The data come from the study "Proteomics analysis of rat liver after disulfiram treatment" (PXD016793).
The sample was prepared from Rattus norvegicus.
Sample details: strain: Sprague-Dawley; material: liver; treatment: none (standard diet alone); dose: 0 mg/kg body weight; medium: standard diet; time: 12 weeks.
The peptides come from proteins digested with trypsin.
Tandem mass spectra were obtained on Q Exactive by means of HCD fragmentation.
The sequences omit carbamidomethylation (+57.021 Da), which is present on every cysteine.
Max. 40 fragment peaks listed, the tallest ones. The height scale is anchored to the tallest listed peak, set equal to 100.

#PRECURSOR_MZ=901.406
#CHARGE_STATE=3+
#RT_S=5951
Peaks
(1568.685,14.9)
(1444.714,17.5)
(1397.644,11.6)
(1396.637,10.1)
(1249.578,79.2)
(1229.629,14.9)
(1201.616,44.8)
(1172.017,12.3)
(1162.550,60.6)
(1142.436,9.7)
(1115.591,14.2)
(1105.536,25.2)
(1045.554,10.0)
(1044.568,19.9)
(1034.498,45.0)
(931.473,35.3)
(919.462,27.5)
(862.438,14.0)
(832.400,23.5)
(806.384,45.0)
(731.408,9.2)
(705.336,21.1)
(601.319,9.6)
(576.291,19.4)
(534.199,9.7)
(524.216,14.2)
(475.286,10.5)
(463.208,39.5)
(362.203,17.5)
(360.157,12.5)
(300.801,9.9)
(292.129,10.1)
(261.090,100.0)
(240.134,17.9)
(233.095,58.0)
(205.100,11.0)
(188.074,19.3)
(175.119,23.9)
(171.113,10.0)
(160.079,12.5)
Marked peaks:
y4	362.20
y5	475.29
y7	731.41
y8	862.44
y11	1201.62
y11(2+)	601.32
y22(2+)	1172.02
b2	261.09
b3	360.16
a2	233.10
Rank 1: MEVGPTM[+15.9949]VGDEHSDPELMQQLGASK
Confidence in the match: probable
Mods: oxidation on M7
Calculated mass: 2701.2034 Da
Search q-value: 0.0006
Protein's organism: Rattus norvegicus
Measured neutral mass: 2701.196 Da